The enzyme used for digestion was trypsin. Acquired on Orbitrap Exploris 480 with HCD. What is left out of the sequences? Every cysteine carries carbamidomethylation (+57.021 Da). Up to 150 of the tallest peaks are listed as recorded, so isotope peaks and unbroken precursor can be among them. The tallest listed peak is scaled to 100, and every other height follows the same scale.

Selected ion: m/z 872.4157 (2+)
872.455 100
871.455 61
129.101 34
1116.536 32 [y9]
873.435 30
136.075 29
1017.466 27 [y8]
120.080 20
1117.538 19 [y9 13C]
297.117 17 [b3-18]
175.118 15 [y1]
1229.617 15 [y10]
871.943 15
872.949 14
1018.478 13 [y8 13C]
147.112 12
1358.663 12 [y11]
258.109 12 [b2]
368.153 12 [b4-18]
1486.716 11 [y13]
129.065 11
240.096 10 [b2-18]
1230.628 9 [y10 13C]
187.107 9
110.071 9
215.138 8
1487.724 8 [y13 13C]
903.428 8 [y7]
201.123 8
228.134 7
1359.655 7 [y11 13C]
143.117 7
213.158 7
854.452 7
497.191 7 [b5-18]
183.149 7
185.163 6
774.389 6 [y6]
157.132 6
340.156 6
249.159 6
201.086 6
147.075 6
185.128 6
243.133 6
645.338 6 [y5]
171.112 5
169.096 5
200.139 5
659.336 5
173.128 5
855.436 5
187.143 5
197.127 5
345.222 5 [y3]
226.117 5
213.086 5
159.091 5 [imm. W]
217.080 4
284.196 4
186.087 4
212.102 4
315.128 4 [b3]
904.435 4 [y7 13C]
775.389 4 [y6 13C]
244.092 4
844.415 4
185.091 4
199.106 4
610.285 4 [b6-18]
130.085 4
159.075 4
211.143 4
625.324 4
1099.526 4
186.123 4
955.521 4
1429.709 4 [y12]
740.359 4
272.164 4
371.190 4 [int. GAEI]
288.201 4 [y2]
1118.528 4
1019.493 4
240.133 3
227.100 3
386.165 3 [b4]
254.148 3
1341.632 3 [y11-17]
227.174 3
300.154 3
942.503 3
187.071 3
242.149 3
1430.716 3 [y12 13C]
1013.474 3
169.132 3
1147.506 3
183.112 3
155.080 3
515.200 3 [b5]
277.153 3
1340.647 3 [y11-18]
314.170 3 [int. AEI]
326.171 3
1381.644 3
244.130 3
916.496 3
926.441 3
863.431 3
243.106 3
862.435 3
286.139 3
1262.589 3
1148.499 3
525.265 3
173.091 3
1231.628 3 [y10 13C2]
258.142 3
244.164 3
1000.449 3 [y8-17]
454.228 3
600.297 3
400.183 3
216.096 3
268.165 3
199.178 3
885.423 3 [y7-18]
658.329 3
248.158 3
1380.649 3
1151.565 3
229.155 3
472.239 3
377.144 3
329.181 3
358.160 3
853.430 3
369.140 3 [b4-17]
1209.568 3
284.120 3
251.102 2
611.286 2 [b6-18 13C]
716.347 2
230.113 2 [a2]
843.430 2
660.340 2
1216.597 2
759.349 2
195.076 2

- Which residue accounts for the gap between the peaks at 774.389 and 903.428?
  The spacing of 129.039 matches glutamate (E), whose residue mass is 129.043.

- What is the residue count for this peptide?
  Residues: 15.

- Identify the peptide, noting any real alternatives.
  EQGAEIVNEENWGLR [99%]